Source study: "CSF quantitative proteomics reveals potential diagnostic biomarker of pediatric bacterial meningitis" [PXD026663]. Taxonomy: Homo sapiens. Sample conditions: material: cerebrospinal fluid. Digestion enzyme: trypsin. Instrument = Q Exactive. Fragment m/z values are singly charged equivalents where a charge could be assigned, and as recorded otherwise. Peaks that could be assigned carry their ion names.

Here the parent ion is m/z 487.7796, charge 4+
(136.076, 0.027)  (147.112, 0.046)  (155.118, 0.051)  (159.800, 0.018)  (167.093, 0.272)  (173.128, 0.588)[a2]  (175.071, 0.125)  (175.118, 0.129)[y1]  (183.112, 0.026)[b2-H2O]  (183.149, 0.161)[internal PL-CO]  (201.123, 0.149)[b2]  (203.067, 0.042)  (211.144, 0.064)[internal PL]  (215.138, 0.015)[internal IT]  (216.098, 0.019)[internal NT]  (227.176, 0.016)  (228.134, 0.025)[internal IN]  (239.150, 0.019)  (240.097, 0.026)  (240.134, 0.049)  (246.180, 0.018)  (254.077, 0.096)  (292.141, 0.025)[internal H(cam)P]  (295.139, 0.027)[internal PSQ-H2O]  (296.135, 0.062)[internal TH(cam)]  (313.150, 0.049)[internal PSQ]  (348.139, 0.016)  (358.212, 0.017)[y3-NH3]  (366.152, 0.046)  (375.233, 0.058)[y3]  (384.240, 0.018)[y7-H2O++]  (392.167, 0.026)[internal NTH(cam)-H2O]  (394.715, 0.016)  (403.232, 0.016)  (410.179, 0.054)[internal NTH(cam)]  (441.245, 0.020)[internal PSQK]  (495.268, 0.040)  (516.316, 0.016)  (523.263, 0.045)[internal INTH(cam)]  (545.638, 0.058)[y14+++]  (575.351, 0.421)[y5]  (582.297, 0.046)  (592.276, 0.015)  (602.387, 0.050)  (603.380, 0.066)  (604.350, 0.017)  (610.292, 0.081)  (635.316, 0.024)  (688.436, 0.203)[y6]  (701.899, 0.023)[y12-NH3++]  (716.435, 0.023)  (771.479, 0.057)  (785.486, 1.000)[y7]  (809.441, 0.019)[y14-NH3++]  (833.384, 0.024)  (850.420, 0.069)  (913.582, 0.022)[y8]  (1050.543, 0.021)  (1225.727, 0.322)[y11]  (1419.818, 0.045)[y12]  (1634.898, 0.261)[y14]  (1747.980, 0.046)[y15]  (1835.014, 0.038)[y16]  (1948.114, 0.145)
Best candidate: LSINTH(cam)PSQKPLSITVR (85%); or anything else (15%)
Calculated monoisotopic mass: 1947.0902 Da; Bond coverage: 11 of 16; Protein match: Complement C3 (C3, P01024); Protein positions: 409-425; Precursor neutral mass: 1947.089 Da; Order taken from the database: N4-T5, P7-Q9, S13-I14, T15-V16